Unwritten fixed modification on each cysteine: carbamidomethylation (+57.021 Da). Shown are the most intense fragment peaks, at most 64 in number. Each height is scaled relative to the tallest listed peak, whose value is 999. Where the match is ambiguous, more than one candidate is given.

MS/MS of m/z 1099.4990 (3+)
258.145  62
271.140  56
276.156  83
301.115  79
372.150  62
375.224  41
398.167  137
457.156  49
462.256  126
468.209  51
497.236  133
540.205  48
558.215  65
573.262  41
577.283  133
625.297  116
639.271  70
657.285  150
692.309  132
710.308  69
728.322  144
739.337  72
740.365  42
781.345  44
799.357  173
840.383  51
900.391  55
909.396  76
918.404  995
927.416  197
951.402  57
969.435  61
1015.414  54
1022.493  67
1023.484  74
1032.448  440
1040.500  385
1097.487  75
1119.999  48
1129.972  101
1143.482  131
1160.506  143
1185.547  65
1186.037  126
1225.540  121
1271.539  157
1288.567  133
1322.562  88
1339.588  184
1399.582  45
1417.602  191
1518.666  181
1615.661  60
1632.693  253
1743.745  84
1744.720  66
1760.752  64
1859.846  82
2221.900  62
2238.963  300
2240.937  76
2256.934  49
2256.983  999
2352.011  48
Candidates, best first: {"GDQAGEVAAQIPDGQVQNTEQQNPEDDSVEK": "very strong, 99%"}
Mods: none
Precursor mass error: +1.2 ppm
Bond coverage: 21 of 30
Source protein: DUF7907 domain-containing protein (SMACR_01984, A0A8S8ZJS3)
Taxon: Sordaria macrospora
Observed mass: 3295.475 Da
Identified fragments: 258.145 y2-H2O, 271.140 internal AAQ, 276.156 y2, 301.115 b3, 372.150 b4, 375.224 y3, 398.167 internal PDGQ, 457.156 internal PEDD, 462.256 y4, 497.236 internal PDGQV, 540.205 b6-H2O, 558.215 b6, 577.283 y5, 625.297 internal PDGQVQ, 639.271 b7-H2O, 657.285 b7, 692.309 y6, 710.308 b8-H2O, 728.322 b8, 781.345 b9-H2O, 799.357 b9, 900.391 y8-H2O, 918.404 y8, 927.416 b10, 1015.414 y9-NH3, 1022.493 b11-H2O, 1023.484 b11-NH3, 1032.448 y9, 1040.500 b11, 1119.999 y20-H2O²⁺, 1143.482 y10-NH3, 1160.506 y10, 1185.547 y21²⁺, 1271.539 y11-NH3, 1288.567 y11, 1417.602 y12, 1518.666 y13, 1615.661 y14-NH3, 1632.693 y14, 1760.752 y15, 2238.963 y20-H2O, 2256.983 y20

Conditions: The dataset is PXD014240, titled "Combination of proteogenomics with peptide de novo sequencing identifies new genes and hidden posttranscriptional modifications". Sampled organism(s): Sordaria macrospora. Experimental condition: strain: R19027 (wild type); genotype: wild type; genome: PRJNA391581; material: mycelium; time: 7 days; medium: BMM liquid medium; method: trypsin digestion, pH 8. Proteins were proteolysed with trypsin.